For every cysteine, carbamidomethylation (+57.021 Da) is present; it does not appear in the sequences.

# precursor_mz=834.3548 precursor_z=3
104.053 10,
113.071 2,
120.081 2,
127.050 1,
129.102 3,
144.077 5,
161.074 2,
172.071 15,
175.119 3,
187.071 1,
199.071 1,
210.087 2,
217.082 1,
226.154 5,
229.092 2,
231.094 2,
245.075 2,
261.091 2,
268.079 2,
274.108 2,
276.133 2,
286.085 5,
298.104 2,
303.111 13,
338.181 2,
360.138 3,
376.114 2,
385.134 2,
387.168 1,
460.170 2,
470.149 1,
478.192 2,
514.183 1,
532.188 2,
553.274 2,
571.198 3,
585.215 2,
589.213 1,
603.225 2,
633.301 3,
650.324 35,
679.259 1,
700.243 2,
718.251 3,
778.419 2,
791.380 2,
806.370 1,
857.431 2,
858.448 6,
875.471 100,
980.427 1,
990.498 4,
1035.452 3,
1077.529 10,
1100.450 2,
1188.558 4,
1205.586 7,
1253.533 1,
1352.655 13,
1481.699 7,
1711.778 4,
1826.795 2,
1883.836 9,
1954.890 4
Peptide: NGMEDAGDTEEFQSDPKPSQYR
Estimated confidence: very strong
Mods: none; Elemental formula: C103H153N29O42S; Calculated mass: 2500.0449 Da; Explained intensity: 84%; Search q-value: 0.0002; Stretches of unproven order: N1-G2, G7-D8, T9-E10, S19-Q20
Peaks accounted for: 175.119 [y1] | 338.181 [y2] | 553.274 [y4] | 650.324 [y5] | 778.419 [y6] | 875.471 [y7] | 990.498 [y8] | 1077.529 [y9] | 1205.586 [y10] | 1352.655 [y11] | 1481.699 [y12] | 1711.778 [y14] | 1883.836 [y16] | 1954.890 [y17] | 1035.452 [y18²⁺] | 172.071 [b2] | 303.111 [b3] | 633.301 [y5-NH3] | 858.448 [y7-NH3] | 1188.558 [y10-NH3] | 286.085 [b3-NH3] | 144.077 [a2] | 187.071 [internal-DA] | 199.071 [internal-DT-H2O] | 217.082 [internal-DT] | 226.154 [internal-PK] | 245.075 [internal-ED] | 261.091 [internal-ME] | 276.133 [internal-FQ] | 360.138 [internal-TEE] | 376.114 [internal-MED] | 478.192 [internal-FQSD] | 104.053 [immonium M] | 120.081 [immonium F]

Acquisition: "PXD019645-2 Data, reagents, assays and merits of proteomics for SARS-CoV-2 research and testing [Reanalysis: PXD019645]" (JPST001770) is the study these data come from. Enzymatic digestion was performed using trypsin. Data were collected on Orbitrap Fusion Lumos.